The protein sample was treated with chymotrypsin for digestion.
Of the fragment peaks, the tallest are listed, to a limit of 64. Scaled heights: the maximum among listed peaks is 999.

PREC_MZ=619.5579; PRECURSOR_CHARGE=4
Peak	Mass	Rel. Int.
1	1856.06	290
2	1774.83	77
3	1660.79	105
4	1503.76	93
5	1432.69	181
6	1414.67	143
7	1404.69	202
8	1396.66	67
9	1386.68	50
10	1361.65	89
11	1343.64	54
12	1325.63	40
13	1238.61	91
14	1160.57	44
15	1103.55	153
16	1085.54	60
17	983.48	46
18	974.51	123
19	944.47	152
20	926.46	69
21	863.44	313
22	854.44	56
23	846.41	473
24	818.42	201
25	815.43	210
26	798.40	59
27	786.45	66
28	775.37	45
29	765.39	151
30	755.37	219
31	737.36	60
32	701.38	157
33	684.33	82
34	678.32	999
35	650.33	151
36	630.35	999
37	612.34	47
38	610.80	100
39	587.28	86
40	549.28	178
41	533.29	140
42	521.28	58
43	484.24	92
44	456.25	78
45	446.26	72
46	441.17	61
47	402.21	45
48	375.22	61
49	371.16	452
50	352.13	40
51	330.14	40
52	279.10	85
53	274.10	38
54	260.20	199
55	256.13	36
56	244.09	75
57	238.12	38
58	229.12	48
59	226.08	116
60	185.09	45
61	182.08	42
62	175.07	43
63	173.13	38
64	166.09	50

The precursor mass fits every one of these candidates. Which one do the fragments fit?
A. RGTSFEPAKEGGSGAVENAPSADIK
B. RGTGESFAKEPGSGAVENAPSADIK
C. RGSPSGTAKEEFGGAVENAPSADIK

RGTSFEPAKEGGSGAVENAPSADIK, listed as A. Tally of matched b and y ions: 20 for A, 13 for B and 12 for C.

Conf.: secure, 99%
Labelled peaks:
185.09  internal-PS
226.08  internal-EN-H2O
229.12  internal-VE
238.12  internal-APS-H2O
244.09  internal-EN
256.13  internal-APS
260.20  y2
274.10  internal-SAD
371.16  internal-PSAD
375.22  y3
402.21  b4
446.26  y4
484.24  internal-PSADI
521.28  a5
533.29  y5
549.28  b5
612.34  y6-H2O
630.35  y6
650.33  a6
678.32  b6
701.38  y7
775.37  b7
798.40  y8-NH3
815.43  y8
818.42  a8
846.41  b8
926.46  y9-H2O
944.47  y9
974.51  b9
1085.54  b10-H2O
1103.55  b10
1160.57  b11
1343.64  b14-H2O
1361.65  b14
1404.69  a15
1414.67  b15-H2O
1432.69  b15
1660.79  b17
1774.83  b18